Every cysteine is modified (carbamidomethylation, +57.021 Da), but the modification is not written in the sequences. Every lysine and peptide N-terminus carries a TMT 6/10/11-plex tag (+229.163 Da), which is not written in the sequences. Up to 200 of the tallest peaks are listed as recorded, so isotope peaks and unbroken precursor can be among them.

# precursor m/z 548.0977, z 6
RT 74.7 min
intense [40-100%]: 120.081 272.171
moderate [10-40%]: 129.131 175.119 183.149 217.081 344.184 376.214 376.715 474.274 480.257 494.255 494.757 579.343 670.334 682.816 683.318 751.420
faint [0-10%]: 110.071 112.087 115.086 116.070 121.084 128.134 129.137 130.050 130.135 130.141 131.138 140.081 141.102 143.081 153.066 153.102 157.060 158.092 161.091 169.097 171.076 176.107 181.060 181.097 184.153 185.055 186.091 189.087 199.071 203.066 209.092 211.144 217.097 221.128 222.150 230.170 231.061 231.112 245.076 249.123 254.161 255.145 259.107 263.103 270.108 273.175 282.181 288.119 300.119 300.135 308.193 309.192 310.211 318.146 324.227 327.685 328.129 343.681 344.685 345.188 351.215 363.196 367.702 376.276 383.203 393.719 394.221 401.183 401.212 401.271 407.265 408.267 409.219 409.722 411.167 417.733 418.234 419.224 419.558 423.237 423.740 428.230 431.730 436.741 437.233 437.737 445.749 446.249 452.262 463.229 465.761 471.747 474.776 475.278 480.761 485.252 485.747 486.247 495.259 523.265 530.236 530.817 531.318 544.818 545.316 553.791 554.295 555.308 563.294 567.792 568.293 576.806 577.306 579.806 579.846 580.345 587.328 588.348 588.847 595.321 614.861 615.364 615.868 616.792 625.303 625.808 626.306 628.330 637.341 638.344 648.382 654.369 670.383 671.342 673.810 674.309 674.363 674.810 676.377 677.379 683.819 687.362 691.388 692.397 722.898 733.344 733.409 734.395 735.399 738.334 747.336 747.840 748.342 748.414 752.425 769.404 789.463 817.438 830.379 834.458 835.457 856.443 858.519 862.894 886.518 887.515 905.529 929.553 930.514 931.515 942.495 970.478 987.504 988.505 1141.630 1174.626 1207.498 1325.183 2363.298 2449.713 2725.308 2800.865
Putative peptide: GREDVSNFDDEFTSEAPILT[Phospho]PPREPR
Match confidence: 0.99
Could also be: none
Calculated mass: 3282.5397 Da | Precursor error: +0.9 ppm | Explained intensity: 79% | Protein match: Serine/threonine-protein kinase N2 (PKN2, Q16513) | Measured neutral mass: 3282.543 Da
Identified fragments: 175.119: y1, 272.171: y2, 401.212: y3, 654.369: y5, 327.685: y5²⁺, 751.420: y6, 376.214: y6²⁺, 523.265: y8²⁺, 579.806: y9²⁺, 628.330: y10²⁺, 419.224: y10³⁺, 222.150: b2²⁺, 687.362: b4, 344.184: b4²⁺, 393.719: b5²⁺, 437.233: b6²⁺, 987.504: b7, 494.255: b7²⁺, 567.792: b8²⁺, 625.303: b9²⁺, 682.816: b10²⁺, 747.336: b11²⁺, 158.092: y1-NH3, 254.161: y2-H2O, 255.145: y2-NH3, 383.203: y3-H2O, 637.341: y5-NH3, 733.409: y6-H2O, 734.395: y6-NH3, 367.702: y6-NH3²⁺, 834.458: y7-H3PO4, 417.733: y7-H3PO4²⁺, 474.274: y8-H3PO4²⁺, 530.817: y9-H3PO4²⁺, 579.343: y10-H3PO4²⁺, 614.861: y11-H3PO4²⁺, 722.898: y13-H3PO4²⁺, 555.308: b3-NH3, 670.334: b4-NH3, 769.404: b5-NH3, 856.443: b6-NH3, 428.230: b6-H2O²⁺, 970.478: b7-NH3, 485.252: b7-H2O²⁺, 485.747: b7-NH3²⁺, 616.792: b9-NH3²⁺, 673.810: b10-H2O²⁺, 674.309: b10-NH3²⁺, 738.334: b11-H2O²⁺, 141.102: internal-AP-CO, 161.091: internal-TS-CO, 169.097: internal-AP, 171.076: internal-TS-H2O, 183.149: internal-PI-CO, 189.087: internal-TS, 199.071: internal-SE-H2O, 203.066: internal-DD-CO, 211.144: internal-PI, 217.081: internal-SE, 221.128: internal-FT-CO, 231.061: internal-DD, 231.112: internal-FT-H2O, 245.076: internal-ED, 249.123: internal-FT, 263.103: internal-FD, 270.108: internal-SEA-H2O, 282.181: internal-API, 288.119: internal-SEA, 324.227: internal-PIL, 351.215: internal-PPR, 480.257: internal-PPRE, 577.306: internal-PPREP, 112.087: immonium R-NH3, 120.081: immonium F, 230.170: tag ion, 128.134: reporter, 129.131: reporter, 129.137: reporter, 130.135: reporter, 130.141: reporter, 131.138: reporter, 121.084: immonium F 13C, 184.153: internal-PI-CO 13C, 273.175: y2 13C, 344.685: b4²⁺ 13C, 345.188: b4²⁺ 13C2, 376.715: y6²⁺ 13C, 394.221: b5²⁺ 13C, 418.234: y7-H3PO4²⁺ 13C, 419.558: y10³⁺ 13C, 437.737: b6²⁺ 13C, 474.776: y8-H3PO4²⁺ 13C, 475.278: y8-H3PO4²⁺ 13C2, 486.247: b7-NH3²⁺ 13C, 494.757: b7²⁺ 13C, 495.259: b7²⁺ 13C2, 531.318: y9-H3PO4²⁺ 13C, 579.846: y10-H3PO4²⁺ 13C, 580.345: y10-H3PO4²⁺ 13C2, 625.808: b9²⁺ 13C, 626.306: b9²⁺ 13C2, 638.344: y5-NH3 13C, 671.342: b4-NH3 13C, 674.810: b10-NH3²⁺ 13C, 683.318: b10²⁺ 13C, 683.819: b10²⁺ 13C2, 735.399: y6-NH3 13C, 747.840: b11²⁺ 13C, 748.342: b11²⁺ 13C2, 752.425: y6 13C, 835.457: y7-H3PO4 13C, 988.505: b7 13C

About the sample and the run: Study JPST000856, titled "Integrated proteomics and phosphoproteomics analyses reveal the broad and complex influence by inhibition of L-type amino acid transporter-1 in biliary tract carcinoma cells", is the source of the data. In terms of species, the sample is from Homo sapiens. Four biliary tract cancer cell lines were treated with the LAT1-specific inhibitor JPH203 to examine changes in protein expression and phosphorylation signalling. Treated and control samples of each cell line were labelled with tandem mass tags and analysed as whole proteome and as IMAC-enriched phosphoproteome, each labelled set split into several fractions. Conditions of this sample: strain: KKU-213; material: biliary tract cancer cells; extract: IMAC phosphopeptide enrichment. The proteins were cleaved with trypsin. The spectra were recorded on Q Exactive.